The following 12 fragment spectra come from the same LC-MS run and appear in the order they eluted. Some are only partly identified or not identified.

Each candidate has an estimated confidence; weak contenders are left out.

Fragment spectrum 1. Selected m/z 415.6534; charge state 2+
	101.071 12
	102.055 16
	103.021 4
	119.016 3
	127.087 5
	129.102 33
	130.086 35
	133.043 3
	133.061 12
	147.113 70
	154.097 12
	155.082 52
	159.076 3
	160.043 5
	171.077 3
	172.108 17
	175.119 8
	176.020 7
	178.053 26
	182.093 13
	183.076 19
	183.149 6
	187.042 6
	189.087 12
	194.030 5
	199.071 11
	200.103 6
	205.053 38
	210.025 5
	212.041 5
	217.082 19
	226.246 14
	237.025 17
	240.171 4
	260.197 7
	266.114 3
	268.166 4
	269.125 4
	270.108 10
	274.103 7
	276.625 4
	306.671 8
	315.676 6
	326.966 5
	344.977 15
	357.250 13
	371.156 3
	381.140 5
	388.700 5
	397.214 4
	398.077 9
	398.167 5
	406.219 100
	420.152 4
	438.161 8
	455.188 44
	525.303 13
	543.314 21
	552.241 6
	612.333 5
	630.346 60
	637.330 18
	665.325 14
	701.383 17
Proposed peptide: not identified

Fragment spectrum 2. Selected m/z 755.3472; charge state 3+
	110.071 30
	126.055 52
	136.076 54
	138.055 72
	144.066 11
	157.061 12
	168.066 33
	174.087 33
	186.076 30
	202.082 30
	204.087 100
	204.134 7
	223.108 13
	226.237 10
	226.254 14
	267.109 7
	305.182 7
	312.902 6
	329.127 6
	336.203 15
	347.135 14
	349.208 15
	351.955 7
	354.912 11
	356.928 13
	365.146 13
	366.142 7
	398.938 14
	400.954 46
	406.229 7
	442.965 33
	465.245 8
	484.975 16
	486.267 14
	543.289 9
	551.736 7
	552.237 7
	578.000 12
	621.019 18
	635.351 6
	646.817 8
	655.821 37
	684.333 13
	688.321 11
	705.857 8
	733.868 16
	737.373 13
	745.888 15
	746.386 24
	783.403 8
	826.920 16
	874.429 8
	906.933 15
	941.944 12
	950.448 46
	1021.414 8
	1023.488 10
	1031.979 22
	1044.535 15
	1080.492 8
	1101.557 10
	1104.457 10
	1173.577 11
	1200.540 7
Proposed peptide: NSYSC(cam)SVVH(cam)EGLHNHHTTK
Assignment confidence: 70%
Peak annotations: 110.071 = imm. H | 136.076 = imm. Y | 174.087 = a2 | 202.082 = b2 | 347.135 = b3-H2O | 349.208 = y3 | 365.146 = b3 | 486.267 = y4 | 684.333 = y11²⁺ | 688.321 = y17³⁺ | 733.868 = y12²⁺ | 737.373 = y6 | 783.403 = y13²⁺ | 826.920 = y14²⁺ | 874.429 = y7 | 906.933 = y15²⁺ | 941.944 = y16-NH3²⁺ | 950.448 = y16²⁺ | 1031.979 = y17²⁺ | 1044.535 = y9 | 1173.577 = y10

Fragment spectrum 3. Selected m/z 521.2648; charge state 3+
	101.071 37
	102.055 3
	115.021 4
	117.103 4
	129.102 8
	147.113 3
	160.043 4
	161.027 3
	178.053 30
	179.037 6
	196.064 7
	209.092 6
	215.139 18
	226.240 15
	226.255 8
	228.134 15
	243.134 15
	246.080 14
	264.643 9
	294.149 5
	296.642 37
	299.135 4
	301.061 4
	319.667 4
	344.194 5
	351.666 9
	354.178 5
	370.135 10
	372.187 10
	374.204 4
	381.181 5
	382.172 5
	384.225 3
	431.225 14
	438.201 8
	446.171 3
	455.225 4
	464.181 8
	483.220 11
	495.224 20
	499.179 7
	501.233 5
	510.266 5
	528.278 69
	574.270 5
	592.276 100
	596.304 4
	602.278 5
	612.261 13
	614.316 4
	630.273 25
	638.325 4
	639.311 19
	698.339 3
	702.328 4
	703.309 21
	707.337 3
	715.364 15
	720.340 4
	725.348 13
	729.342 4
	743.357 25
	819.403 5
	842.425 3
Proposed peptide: TLND(cam)ELEIIEGMK
Assignment confidence: 35%
Peak annotations: 102.055 = imm. E | 129.102 = y1-H2O | 147.113 = y1 | 215.139 = b2 | 483.220 = b4-H2O | 501.233 = b4 | 602.278 = a5 | 612.261 = b5-H2O | 630.273 = b5 | 715.364 = a6 | 725.348 = b6-H2O | 743.357 = b6

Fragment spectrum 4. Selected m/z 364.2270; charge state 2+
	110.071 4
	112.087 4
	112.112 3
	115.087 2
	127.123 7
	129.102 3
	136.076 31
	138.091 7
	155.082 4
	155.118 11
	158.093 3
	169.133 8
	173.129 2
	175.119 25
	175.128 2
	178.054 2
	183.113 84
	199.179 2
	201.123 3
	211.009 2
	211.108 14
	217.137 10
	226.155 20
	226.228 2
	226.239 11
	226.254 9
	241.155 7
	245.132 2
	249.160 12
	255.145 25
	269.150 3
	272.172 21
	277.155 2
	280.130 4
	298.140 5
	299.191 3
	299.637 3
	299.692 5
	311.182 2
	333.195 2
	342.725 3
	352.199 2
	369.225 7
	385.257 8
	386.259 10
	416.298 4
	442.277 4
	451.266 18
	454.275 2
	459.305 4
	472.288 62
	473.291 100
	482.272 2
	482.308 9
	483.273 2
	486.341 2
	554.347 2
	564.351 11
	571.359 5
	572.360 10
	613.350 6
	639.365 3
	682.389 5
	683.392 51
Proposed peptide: VGVSLPR
Assignment confidence: 99%
Mods: none
Theoretical neutral mass: 726.4388 Da
Bonds covered: 5 of 6
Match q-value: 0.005
Protein match: Titin (TTN, Q8WZ42)
Location: 19806-19812
Order taken from the database: V1-G2
Peak annotations: 112.087 = imm. R-NH3 | 129.102 = a2 | 158.093 = y1-NH3 | 175.119 = y1 | 255.145 = y2-NH3 | 272.172 = y2 | 385.257 = y3 | 454.275 = y4-H2O | 472.288 = y4 | 571.359 = y5

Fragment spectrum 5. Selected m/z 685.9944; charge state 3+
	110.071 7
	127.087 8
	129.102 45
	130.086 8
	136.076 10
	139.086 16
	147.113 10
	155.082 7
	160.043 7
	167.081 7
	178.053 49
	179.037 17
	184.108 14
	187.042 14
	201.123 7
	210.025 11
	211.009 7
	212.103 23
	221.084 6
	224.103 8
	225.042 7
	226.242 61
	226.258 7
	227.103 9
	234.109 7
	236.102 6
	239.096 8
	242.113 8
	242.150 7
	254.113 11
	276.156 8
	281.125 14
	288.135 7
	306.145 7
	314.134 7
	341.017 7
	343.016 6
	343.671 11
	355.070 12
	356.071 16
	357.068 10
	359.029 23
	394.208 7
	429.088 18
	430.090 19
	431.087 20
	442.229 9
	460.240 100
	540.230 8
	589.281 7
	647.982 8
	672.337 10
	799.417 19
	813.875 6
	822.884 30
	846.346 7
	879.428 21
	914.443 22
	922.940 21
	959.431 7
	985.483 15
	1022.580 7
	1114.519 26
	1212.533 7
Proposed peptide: (cam)-GPSLGEDTKEADLPEPSEK
Assignment confidence: 70%
Peak annotations: 129.102 = y1-H2O | 130.086 = y1-NH3 | 147.113 = y1 | 184.108 = a2 | 201.123 = int. SL | 212.103 = b2 | 227.103 = int. PE | 276.156 = y2 | 281.125 = b3-H2O | 314.134 = int. EPS | 343.671 = y6²⁺ | 394.208 = b4-H2O | 442.229 = y4-H2O | 460.240 = y4 | 540.230 = int. PEPSE | 589.281 = y5 | 647.982 = y18³⁺ | 672.337 = y12²⁺ | 799.417 = y7 | 813.875 = y15-H2O²⁺ | 822.884 = y15²⁺ | 879.428 = y16²⁺ | 914.443 = y8 | 922.940 = y17²⁺ | 985.483 = y9 | 1114.519 = y10

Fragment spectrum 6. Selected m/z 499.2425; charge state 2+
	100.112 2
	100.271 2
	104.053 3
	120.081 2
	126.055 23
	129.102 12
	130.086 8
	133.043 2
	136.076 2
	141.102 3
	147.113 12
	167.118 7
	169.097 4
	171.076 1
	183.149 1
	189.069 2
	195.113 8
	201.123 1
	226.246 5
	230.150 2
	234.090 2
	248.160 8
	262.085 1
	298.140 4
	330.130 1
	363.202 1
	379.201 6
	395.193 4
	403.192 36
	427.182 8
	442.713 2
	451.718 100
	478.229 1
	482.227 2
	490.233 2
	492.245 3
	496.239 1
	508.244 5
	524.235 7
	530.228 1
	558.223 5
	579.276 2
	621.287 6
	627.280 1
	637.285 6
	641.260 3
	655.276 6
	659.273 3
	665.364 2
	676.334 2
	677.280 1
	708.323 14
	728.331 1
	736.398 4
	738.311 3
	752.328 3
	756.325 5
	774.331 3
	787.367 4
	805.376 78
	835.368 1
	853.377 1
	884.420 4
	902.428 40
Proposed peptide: DFAREMTK
Assignment confidence: 35%
Alternatives: TMKEEFGR (prob. 15%)
Peak annotations for the first candidate: 104.053 = imm. M | 120.081 = imm. F | 129.102 = y1-H2O | 130.086 = y1-NH3 | 147.113 = y1 | 230.150 = y2-H2O | 248.160 = y2 | 379.201 = y3 | 490.233 = y4-H2O | 508.244 = y4

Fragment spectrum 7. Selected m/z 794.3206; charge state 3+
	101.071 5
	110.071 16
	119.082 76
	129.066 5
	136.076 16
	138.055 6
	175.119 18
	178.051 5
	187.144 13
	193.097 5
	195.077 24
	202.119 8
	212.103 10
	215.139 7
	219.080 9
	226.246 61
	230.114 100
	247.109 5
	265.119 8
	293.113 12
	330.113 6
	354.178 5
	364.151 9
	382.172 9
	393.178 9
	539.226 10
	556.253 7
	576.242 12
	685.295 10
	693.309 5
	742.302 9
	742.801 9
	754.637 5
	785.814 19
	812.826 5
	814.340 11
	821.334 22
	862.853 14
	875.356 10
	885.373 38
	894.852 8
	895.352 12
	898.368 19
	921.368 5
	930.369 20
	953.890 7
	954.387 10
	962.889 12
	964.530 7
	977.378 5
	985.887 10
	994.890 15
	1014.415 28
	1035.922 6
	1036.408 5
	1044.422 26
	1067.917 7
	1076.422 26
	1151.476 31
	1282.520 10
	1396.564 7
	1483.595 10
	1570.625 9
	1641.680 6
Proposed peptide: TQYEAM(ox)ASSNMHEAEEW(diox)YR
Assignment confidence: 90%
Mods: oxidation on M6 and dioxidation on W17
Theoretical neutral mass: 2379.9372 Da
Bonds covered: 16 of 18
Protein match: Glial fibrillary acidic protein (GFAP, P14136)
Location: 240-258
Order taken from the database: T1-Q2, W17-Y18
Peak annotations: 101.071 = imm. Q | 110.071 = imm. H | 136.076 = imm. Y | 175.119 = y1 | 202.119 = a2 | 212.103 = b2-H2O | 219.080 = int. AM(ox) | 230.114 = b2 | 265.119 = int. YE-CO | 293.113 = int. YE | 364.151 = int. YEA | 393.178 = b3 | 539.226 = y3-NH3 | 556.253 = y3 | 576.242 = y8²⁺ | 685.295 = y4 | 742.302 = y11²⁺ | 742.801 = y11²⁺ M+1 | 785.814 = y12²⁺ | 812.826 = y13-NH3²⁺ | 814.340 = y5 | 821.334 = y13²⁺ | 862.853 = y14-CH4SO²⁺ | 885.373 = y6 | 894.852 = y14²⁺ | 895.352 = y14²⁺ M+1 | 898.368 = b8 | 921.368 = y15-H2O²⁺ | 930.369 = y15²⁺ | 962.889 = y16-CH4SO²⁺ | 985.887 = y16-H2O²⁺ | 994.890 = y16²⁺ | 1014.415 = y7 | 1044.422 = y17-CH4SO²⁺ | 1067.917 = y17-NH3²⁺ | 1076.422 = y17²⁺ | 1151.476 = y8 | 1282.520 = y9 | 1396.564 = y10 | 1483.595 = y11 | 1570.625 = y12 | 1641.680 = y13

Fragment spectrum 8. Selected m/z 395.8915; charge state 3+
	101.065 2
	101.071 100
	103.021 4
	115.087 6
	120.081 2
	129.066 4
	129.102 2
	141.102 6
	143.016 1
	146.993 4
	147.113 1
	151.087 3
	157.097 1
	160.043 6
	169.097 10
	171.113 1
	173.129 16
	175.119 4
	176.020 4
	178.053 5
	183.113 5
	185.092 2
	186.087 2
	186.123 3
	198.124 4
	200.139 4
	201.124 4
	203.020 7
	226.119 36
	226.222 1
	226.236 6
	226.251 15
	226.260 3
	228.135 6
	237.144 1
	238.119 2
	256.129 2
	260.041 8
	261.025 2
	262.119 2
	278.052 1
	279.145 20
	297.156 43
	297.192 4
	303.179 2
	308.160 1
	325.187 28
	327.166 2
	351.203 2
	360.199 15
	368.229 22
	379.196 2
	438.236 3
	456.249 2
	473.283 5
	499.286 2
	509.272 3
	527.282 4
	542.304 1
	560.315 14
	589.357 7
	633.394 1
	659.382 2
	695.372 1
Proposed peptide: SPASLAVSLGQR
Assignment confidence: 90%
Mods: none
Theoretical neutral mass: 1184.6513 Da
Bonds covered: 9 of 11
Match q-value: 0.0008
Order taken from the database: S1-P2, S4-L5
Peak annotations: 101.071 = imm. Q | 157.097 = a2 | 175.119 = y1 | 185.092 = b2 | 228.135 = a3 | 237.144 = y4²⁺ | 238.119 = b3-H2O | 256.129 = b3 | 303.179 = y2 | 360.199 = y3 | 438.236 = b5-H2O | 456.249 = b5 | 473.283 = y4 | 499.286 = a6 | 509.272 = b6-H2O | 527.282 = b6 | 542.304 = y5-H2O | 560.315 = y5 | 659.382 = y6 | 695.372 = b8-H2O

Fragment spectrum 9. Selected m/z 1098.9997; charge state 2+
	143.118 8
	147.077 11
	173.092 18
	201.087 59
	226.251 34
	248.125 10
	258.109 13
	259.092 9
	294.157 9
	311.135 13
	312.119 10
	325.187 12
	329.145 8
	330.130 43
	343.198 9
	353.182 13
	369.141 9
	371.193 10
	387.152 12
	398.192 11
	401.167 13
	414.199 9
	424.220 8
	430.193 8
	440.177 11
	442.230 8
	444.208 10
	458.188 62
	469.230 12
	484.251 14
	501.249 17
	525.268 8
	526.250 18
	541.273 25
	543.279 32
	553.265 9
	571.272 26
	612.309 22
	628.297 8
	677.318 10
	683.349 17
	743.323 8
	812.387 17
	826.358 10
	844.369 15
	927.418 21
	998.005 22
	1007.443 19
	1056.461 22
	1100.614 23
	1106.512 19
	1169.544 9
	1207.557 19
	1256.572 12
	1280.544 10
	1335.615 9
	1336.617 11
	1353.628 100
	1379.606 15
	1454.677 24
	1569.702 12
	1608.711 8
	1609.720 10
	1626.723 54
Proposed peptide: AEEAGIGDTPSLEDEAAGHVTQ
Assignment confidence: 99%
Mods: none
Theoretical neutral mass: 2195.9818 Da
Bonds covered: 19 of 21
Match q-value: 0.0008
Protein match: Microtubule-associated protein tau (MAPT, P10636)
Location: 103-124
Order taken from the database: A1-E2, H19-V20
Peak annotations: 147.077 = y1 | 173.092 = a2 | 201.087 = b2 | 248.125 = y2 | 258.109 = int. EAG | 259.092 = int. EE | 294.157 = int. GHV | 312.119 = b3-H2O | 329.145 = int. EAAG | 330.130 = b3 | 371.193 = int. EAGI | 387.152 = int. EEAG | 401.167 = b4 | 430.193 = a5 | 440.177 = b5-H2O | 458.188 = b5 | 484.251 = y4 | 541.273 = y5 | 543.279 = a6 | 553.265 = b6-H2O | 571.272 = b6 | 612.309 = y6 | 628.297 = b7 | 677.318 = y13²⁺ | 683.349 = y7 | 743.323 = b8 | 812.387 = y8 | 826.358 = b9-H2O | 844.369 = b9 | 927.418 = y9 | 1056.461 = y10 | 1169.544 = y11 | 1256.572 = y12 | 1335.615 = y13-H2O | 1336.617 = y13-H2O M+1 | 1353.628 = y13 | 1454.677 = y14 | 1569.702 = y15 | 1608.711 = y16-H2O | 1609.720 = y16-H2O M+1 | 1626.723 = y16

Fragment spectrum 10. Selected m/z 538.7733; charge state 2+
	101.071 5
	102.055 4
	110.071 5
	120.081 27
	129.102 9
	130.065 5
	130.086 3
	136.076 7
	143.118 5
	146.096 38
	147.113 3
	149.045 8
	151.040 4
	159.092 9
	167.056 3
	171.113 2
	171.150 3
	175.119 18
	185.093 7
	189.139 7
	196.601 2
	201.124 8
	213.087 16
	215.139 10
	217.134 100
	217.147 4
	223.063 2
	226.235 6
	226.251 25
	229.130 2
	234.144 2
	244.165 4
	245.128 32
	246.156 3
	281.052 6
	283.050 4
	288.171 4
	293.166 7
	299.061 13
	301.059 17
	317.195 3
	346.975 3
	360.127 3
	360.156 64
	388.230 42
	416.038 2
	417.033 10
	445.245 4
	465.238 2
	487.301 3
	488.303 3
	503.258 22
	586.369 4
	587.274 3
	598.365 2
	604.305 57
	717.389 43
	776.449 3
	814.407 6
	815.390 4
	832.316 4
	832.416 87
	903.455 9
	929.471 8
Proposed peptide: (+26)-FADLTDAAAR
Assignment confidence: 70%
Peak annotations: 120.081 = imm. F | 146.096 = a1 | 175.119 = y1 | 215.139 = int. LT | 217.134 = a2 | 229.130 = y2-NH3 | 245.128 = b2 | 246.156 = y2 | 317.195 = y3 | 360.156 = b3 | 388.230 = y4 | 503.258 = y5 | 587.274 = y6-NH3 | 604.305 = y6 | 717.389 = y7 | 814.407 = y8-H2O | 815.390 = y8-NH3 | 832.416 = y8 | 903.455 = y9

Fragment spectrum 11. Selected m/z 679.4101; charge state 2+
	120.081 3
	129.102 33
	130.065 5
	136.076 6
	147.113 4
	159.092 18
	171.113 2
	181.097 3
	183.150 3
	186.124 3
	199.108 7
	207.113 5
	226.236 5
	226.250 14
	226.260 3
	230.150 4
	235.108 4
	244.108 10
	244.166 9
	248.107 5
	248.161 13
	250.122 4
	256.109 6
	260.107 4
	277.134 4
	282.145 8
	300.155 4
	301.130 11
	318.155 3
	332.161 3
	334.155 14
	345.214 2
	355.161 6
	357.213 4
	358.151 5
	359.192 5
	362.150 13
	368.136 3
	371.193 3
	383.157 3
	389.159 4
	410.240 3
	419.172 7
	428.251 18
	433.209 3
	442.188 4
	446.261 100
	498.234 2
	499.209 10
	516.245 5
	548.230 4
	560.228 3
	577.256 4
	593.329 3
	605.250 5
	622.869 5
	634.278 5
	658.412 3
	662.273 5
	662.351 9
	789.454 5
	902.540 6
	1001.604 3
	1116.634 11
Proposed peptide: IKDVLMISLTPK
Assignment confidence: 90%
Mods: none
Theoretical neutral mass: 1356.8051 Da
Bonds covered: 9 of 11
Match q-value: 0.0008
Order taken from the database: I7-L9
Peak annotations: 129.102 = y1-H2O | 147.113 = y1 | 244.166 = y2 | 345.214 = y3 | 357.213 = b3 | 622.869 = y11²⁺ | 658.412 = y6 | 789.454 = y7 | 902.540 = y8 | 1001.604 = y9 | 1116.634 = y10

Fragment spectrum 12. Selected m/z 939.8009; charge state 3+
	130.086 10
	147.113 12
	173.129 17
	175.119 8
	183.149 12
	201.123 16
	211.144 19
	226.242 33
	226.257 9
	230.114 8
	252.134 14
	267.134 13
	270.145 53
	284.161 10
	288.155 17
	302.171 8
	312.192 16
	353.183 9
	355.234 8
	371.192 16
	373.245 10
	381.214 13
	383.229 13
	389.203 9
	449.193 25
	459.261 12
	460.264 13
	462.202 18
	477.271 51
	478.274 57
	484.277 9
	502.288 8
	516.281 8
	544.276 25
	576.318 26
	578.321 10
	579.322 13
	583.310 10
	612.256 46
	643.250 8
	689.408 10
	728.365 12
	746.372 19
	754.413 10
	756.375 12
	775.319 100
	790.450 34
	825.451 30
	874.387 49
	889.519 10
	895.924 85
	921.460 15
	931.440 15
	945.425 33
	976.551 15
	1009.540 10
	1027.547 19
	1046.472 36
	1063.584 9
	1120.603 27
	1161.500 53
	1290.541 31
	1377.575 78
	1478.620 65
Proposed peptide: TTPPSVYPLAPGC(cam)GDT(-h2o)TGSSVTLGC(cam)LVK
Assignment confidence: 15%
Alternatives: TTPPSVYPLAPGC(cam)GD(-h2o)TTGSSVTLGC(cam)LVK (prob. 10%); TTPPSVYPLAPGC(cam)GDTT(-h2o)GSSVTLGC(cam)LVK (prob. 10%)
Peak annotations for the first candidate: 130.086 = y1-NH3 | 147.113 = y1 | 270.145 = int. SVT-H2O | 284.161 = int. PSV | 288.155 = int. SVT | 381.214 = int. PPSV | 544.276 = int. PPSVY | 576.318 = y5 | 583.310 = b6 | 689.408 = y6 | 728.365 = b7-H2O | 746.372 = b7 | 790.450 = y7 | 889.519 = y8 | 895.924 = y18²⁺ | 931.440 = y19²⁺ | 976.551 = y9 | 1009.540 = b10-H2O | 1027.547 = b10 | 1063.584 = y10 | 1120.603 = y11

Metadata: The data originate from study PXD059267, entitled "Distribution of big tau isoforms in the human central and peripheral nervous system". Species: Homo sapiens. The study maps the distribution of big tau, a longer tau isoform containing exon 4a-long of MAPT, across human central and peripheral nervous tissues by mass spectrometry. These runs analyse tryptic digests of human spinal cord, sciatic nerve and brain tissue to confirm the big tau sequence. Experimental condition: material: spinal cord. Digestion protease: trypsin. Fragmentation: HCD; instrument: Orbitrap Exploris 480.